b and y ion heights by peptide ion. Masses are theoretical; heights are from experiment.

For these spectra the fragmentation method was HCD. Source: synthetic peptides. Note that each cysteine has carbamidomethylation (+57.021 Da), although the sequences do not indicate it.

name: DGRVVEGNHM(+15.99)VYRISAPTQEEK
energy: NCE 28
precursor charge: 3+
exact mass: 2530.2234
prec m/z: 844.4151
147.11,666 y1
276.16,666 y2
731.36,666 y6
900.94,999 b16++
1128.54,666 b20++
1193.07,333 b21++

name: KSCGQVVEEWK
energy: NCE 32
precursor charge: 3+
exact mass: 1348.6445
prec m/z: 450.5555
147.11,390 y1
188.59,20 b3++
216.13,60 b2
217.10,20 b4++
281.13,120 b5++
330.66,20 b6++
333.19,999 y2
345.68,60 y5++
376.16,120 b3
462.23,240 y3
561.24,809 b5
591.28,999 y4
660.31,619 b6
690.35,719 y5
759.38,20 b7
789.41,160 y6

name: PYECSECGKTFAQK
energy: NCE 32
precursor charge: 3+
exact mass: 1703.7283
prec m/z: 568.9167
147.11,729 y1
261.12,609 b2
275.17,190 y2
346.21,180 y3
390.17,290 b3
470.24,230 y8++
493.28,190 y4
534.76,60 y9++
550.20,150 b4
578.28,250 y10++
594.32,380 y5
606.74,90 b10++
637.23,80 b5
658.29,749 y11++
722.42,70 y6
722.81,839 y12++
779.44,260 y7
804.35,999 y13++
939.47,330 y8
1068.51,160 y9
1155.55,240 y10
1315.58,90 y11

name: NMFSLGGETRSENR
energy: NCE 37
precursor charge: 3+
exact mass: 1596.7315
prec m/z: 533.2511
175.12,140 y1
246.09,130 b2
289.16,270 y2
381.70,190 y6++
393.16,100 b3
474.73,40 y8++
503.24,380 y9++
505.24,70 y4
559.78,230 y10++
603.30,799 y11++
676.83,999 y12++
742.35,50 y13++

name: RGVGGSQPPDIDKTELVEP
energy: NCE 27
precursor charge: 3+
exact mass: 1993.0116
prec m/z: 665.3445
116.07,669 y1
245.11,80 y2
313.20,20 b3
321.67,30 b7++
344.18,30 y3
370.20,20 b8++
427.24,30 b5
514.27,60 b6
532.78,10 b11++
628.32,10 y11++
642.33,999 b7
676.85,190 y12++
687.36,10 y6
704.86,20 b14++
739.38,50 b8
769.38,170 b15++
825.93,220 b16++
875.46,200 b17++
890.95,50 y17++
939.98,330 b18++
951.46,70 b10
1064.55,90 b11
1179.58,70 b12
1255.64,30 y11
1307.67,20 b13
1352.69,10 y12

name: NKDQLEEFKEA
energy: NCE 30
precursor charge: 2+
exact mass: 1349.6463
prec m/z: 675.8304
219.10,262 y2
243.15,654 b2
347.19,999 y3
358.17,630 b3
486.23,380 b4
494.26,642 y4
502.74,59 b8++
566.79,95 b9++
599.31,416 b5
618.81,333 y10++
623.30,583 y5
631.31,999 b10++
728.36,309 b6
752.35,357 y6
857.40,535 b7
865.43,297 y7
993.49,250 y8
1004.47,833 b8
1108.52,773 y9
1132.56,226 b9

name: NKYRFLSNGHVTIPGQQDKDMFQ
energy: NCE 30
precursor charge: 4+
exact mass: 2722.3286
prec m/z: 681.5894
136.07,20 Imm-Y
147.08,999 y1
237.13,20 b5+++
243.15,20 b2
294.14,240 y2
406.54,30 b10+++
439.57,30 b11+++
456.20,20 y7++
473.25,160 b12+++
510.94,30 b13+++
540.78,20 b9++
562.31,20 b4
597.27,150 y10++
604.99,10 b16+++
609.31,480 b10++
658.85,440 b11++
668.31,60 y5
709.38,599 b5
765.91,619 b13++
767.06,330 b20+++
783.33,150 y6
810.74,90 b21+++
814.44,30 b14++
822.46,30 b6
842.95,120 b15++
859.76,30 b22+++
906.98,80 b16++
909.49,20 b7
911.39,100 y7
971.01,40 b17++
1023.54,20 b8
1028.52,60 b18++
1080.56,50 b9
1096.47,30 y9
1193.53,60 y10
1217.62,20 b10
1530.82,40 b13